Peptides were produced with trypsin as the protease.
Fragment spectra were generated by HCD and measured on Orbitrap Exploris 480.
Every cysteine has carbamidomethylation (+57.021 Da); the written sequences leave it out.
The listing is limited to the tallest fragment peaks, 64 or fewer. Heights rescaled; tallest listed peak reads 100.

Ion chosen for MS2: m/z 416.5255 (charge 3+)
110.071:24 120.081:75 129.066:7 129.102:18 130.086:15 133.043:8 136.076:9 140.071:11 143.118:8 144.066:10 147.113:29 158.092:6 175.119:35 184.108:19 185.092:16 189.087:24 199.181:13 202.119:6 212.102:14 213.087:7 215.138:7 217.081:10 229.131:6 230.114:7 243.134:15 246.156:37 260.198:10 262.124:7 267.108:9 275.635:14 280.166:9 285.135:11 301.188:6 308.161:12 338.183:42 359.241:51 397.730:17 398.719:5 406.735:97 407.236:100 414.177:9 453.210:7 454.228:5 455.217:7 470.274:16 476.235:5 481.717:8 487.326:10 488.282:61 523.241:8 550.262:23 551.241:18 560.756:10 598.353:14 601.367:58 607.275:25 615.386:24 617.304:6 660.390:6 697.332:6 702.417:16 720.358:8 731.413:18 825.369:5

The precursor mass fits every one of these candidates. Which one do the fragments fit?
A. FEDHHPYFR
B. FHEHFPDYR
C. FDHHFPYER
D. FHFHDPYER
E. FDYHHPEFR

B = FHEHFPDYR.

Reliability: 99%
What each peak is: 110.071: immonium H | 120.081: immonium F | 136.076: immonium Y | 158.092: y1-NH3 | 175.119: y1 | 275.635: y4++ | 285.135: b2 | 338.183: y2 | 414.177: b3 | 453.210: y3 | 523.241: a4 | 550.262: y4 | 551.241: b4 | 697.332: y5